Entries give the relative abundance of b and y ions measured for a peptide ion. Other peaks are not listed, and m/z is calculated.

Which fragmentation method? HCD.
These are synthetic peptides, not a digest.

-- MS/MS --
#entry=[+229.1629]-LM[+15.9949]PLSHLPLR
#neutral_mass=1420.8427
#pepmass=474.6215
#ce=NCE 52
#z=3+
m/z;интенсивность;отнесение
175.119;42;y1
193.132;2;y3²⁺
288.203;4;y2
318.203;1;y5²⁺
343.254;100;b1
385.256;28;y3
490.290;22;b2
498.340;9;y4
635.399;3;y5
722.431;3;y6

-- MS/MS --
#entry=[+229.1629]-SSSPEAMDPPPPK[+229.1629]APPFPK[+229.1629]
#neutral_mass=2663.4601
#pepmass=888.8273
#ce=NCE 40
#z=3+
m/z;интенсивность;отнесение
317.202;19;b1
376.276;17;y1
404.234;22;b2
407.755;3;y5²⁺
473.328;100;y2
491.266;47;b3
620.397;13;y3
621.902;2;y7²⁺
670.429;8;y8²⁺
718.955;16;y9²⁺
767.482;5;y10²⁺
788.399;36;b6
814.502;56;y5
816.008;1;y11²⁺
885.540;6;y6
919.439;8;b7
1034.466;51;b8
1131.519;1;b9
1339.850;2;y8
1436.903;2;y9

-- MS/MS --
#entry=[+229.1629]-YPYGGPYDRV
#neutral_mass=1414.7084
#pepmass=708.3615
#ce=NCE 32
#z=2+
m/z;интенсивность;отнесение
274.187;45;y2
389.214;1;y3
393.234;100;b1
490.286;3;b2
512.248;4;y9²⁺
649.330;2;y5
649.822;12;b9²⁺
653.350;9;b3
706.352;3;y6
710.371;7;b4
763.373;7;y7
767.393;18;b5
926.437;4;y8
1023.489;63;y9
1027.509;3;b7
1142.536;12;b8

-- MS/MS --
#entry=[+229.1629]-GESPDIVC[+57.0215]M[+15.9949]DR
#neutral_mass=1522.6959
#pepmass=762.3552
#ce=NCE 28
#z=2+
m/z;интенсивность;отнесение
175.119;93;y1
287.192;9;b1
290.146;5;y2
416.234;51;b2
437.181;2;y3
503.266;35;b3
597.212;5;y4
696.280;5;y5
715.346;100;b5
809.364;47;y6
828.430;18;b6
927.498;21;b7
1021.444;8;y8
1087.529;6;b8
1108.476;9;y9
1349.591;8;b10

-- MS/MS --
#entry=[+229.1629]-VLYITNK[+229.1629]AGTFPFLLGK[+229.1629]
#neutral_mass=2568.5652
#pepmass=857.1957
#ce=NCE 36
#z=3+
m/z;интенсивность;отнесение
329.239;54;b1
330.236;3;y4²⁺
376.276;35;y1
433.297;56;y2
442.323;38;b2
452.297;3;y6²⁺
525.831;2;y7²⁺
546.381;43;y3
605.386;39;b3
645.913;31;b7²⁺
659.465;25;y4
681.431;27;b8²⁺
709.942;21;b9²⁺
718.470;23;b4
760.466;54;b10²⁺
806.534;13;y5
819.013;8;y11²⁺
819.518;20;b5
834.000;66;b11²⁺
876.035;10;y12²⁺
882.527;3;b12²⁺
903.586;100;y6
926.558;25;y13²⁺
933.561;8;b6
956.061;27;b13²⁺
983.101;20;y14²⁺
1012.603;25;b14²⁺
1050.655;25;y7
1064.632;32;y15²⁺
1069.145;14;b15²⁺
1097.656;4;b16²⁺
1121.174;41;y16²⁺
1151.703;9;y8
1208.724;58;y9
1279.761;19;y10
1290.819;4;b7
1361.856;6;b8
1418.877;2;b9
1519.925;4;b10
1666.993;5;b11

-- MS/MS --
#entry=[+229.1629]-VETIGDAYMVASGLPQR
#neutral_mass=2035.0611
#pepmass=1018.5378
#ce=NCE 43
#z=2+
m/z;интенсивность;отнесение
175.119;67;y1
303.178;4;y2
329.239;75;b1
400.230;46;y3
458.281;100;b2
513.314;8;y4
559.329;65;b3
570.336;12;y5
657.368;12;y6
672.413;19;b4
728.405;12;y7
729.434;15;b5
827.473;10;y8
844.461;60;b6
915.498;48;b7
958.514;6;y9
1078.562;30;b8
1121.577;4;y10
1192.614;43;y11
1209.602;12;b9
1308.671;7;b10
1364.663;10;y13
1477.747;6;y14
1578.794;4;y15

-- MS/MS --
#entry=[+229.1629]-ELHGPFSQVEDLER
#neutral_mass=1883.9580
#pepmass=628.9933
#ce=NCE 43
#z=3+
m/z;интенсивность;отнесение
175.119;67;y1
304.162;5;y2
305.182;51;b3²⁺
333.692;42;b4²⁺
359.213;86;b1
382.219;15;b5²⁺
455.753;7;b6²⁺
472.297;100;b2
532.273;15;y4
609.356;33;b3
661.315;15;y5
666.377;38;b4
760.384;22;y6
888.442;7;y7
975.474;25;y8
1122.543;10;y9
1219.595;3;y10
1276.617;4;y11